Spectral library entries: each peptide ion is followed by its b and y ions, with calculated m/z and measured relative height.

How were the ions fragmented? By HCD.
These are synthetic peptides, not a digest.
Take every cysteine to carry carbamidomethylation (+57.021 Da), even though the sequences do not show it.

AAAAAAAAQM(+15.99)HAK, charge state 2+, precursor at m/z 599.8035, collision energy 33
- 143.081 | 41 = b2
- 214.119 | 92 = b3
- 285.156 | 100 = b4
- 356.193 | 92 = b5
- 427.230 | 51 = b6
- 498.267 | 34 = b7
- 528.766 | 33 = y11^2
- 701.340 | 61 = y6
- 772.377 | 86 = y7
- 843.414 | 76 = y8
- 844.398 | 56 = b10
- 914.451 | 54 = y9

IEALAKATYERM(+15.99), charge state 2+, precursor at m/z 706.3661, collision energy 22
- 166.053 | 25 = y1
- 243.134 | 18 = b2
- 314.171 | 44 = b3
- 322.154 | 9 = y2
- 427.255 | 23 = b4
- 451.197 | 16 = y3
- 493.242 | 8 = y8^2
- 498.292 | 24 = b5
- 549.784 | 15 = y9^2
- 585.303 | 100 = y10^2
- 614.260 | 16 = y4
- 623.843 | 31 = b11^2
- 626.387 | 11 = b6
- 649.824 | 14 = y11^2
- 715.308 | 32 = y5
- 786.345 | 59 = y6
- 914.440 | 35 = y7
- 985.477 | 36 = y8
- 1090.578 | 6 = b10
- 1169.598 | 14 = y10

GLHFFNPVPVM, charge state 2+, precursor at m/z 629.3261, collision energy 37
- 150.058 | 10 = y1
- 249.127 | 32 = y2
- 308.172 | 64 = b3
- 346.180 | 86 = y3
- 407.206 | 27 = b7^2
- 455.240 | 43 = b4
- 602.309 | 24 = b5
- 716.352 | 100 = b6
- 813.404 | 20 = b7
- 912.473 | 24 = b8